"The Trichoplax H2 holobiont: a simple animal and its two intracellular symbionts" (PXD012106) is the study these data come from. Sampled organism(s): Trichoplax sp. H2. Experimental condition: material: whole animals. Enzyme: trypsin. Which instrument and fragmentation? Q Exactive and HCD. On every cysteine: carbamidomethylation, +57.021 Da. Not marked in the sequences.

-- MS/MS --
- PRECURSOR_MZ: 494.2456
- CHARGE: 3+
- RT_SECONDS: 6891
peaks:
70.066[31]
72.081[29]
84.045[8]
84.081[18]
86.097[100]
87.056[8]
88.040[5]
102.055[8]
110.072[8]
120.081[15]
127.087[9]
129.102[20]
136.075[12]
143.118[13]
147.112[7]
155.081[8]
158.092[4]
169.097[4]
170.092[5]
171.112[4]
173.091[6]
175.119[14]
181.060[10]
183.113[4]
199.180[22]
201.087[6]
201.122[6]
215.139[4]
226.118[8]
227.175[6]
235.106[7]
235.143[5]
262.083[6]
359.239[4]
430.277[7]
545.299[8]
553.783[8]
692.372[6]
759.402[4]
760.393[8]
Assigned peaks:
| m/z | ion |
|---|---|
| 84.081 | Imm-K-NH3 |
| 86.097 | Imm-L/I |
| 87.056 | a1 |
| 88.040 | Imm-D |
| 120.081 | Imm-F |
| 158.092 | y1-NH3 |
| 175.119 | y1 |
| 262.083 | b2 |
| 359.239 | y3 |
| 430.277 | y4 |
| 545.299 | y5 |
| 553.783 | y10 2+ |
| 692.372 | y6 |
Possible peptides:
1) NM(ox)LGNDKFDAAIR [0.99]
Formula: C62H101N19O21S
Theoretical neutral mass: 1479.7140 Da
Bond coverage: 7 of 12
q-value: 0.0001
Measured neutral mass: 1479.715 Da